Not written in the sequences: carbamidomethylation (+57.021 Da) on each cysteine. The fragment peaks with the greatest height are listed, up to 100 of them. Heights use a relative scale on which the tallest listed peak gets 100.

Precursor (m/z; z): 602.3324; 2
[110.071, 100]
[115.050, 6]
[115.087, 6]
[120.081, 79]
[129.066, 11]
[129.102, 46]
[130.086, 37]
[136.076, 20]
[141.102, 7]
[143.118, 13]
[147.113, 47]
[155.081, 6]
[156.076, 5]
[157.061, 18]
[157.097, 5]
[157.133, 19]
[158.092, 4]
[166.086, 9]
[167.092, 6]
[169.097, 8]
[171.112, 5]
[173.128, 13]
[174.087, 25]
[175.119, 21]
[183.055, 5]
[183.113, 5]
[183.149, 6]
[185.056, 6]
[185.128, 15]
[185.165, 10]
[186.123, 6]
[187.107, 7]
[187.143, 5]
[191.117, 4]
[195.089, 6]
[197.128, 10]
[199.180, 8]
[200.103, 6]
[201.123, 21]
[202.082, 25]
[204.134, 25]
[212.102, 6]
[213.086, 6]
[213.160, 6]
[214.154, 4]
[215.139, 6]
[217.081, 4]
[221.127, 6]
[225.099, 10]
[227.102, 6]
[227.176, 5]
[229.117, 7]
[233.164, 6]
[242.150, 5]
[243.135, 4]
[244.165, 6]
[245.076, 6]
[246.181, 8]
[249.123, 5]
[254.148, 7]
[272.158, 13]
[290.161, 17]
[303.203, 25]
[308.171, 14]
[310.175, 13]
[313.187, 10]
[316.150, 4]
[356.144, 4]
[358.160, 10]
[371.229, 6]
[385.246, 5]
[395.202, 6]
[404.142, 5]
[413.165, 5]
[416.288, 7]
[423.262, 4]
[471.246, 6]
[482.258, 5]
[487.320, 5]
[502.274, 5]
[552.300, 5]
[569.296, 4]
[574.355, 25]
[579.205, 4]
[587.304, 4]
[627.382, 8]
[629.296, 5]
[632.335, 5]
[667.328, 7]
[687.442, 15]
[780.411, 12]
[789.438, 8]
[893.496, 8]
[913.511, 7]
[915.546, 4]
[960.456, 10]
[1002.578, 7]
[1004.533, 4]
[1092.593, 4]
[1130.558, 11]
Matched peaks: 147.113 (y1), 129.102 (y1-H2O), 130.086 (y1-NH3), 202.082 (b2), 204.134 (y2), 303.203 (y3), 174.087 (a2), 574.355 (y6), 687.442 (y7), 272.158 (internal-ISA), 416.288 (y4), 1002.578 (y10), 254.148 (internal-ISA-H2O), 187.107 (y2-NH3), 185.056 (b2-NH3), 186.123 (y2-H2O), 371.229 (internal-SAIV), 404.142 (b4), 385.246 (internal-LISA), 487.320 (y5), 316.150 (internal-SDL), 915.546 (y9)
Putative peptide: NSSDLISAIVGK
Certainty: almost certain, 99%
Modifications: none; Calculated mass: 1202.6507 Da

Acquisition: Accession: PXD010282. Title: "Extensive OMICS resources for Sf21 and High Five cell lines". Species listed for the study: Spodoptera frugiperda and Trichoplusia ni. The sample: strain: Sf21; material: cells; extract: tryptic peptides, high pH reversed-phase prefractionated; method: MaxQuant Andromeda peak list, HCD FTMS. The proteins underwent trypsin digestion. Where isotope peaks gave a fragment's charge, it was converted to its singly charged m/z.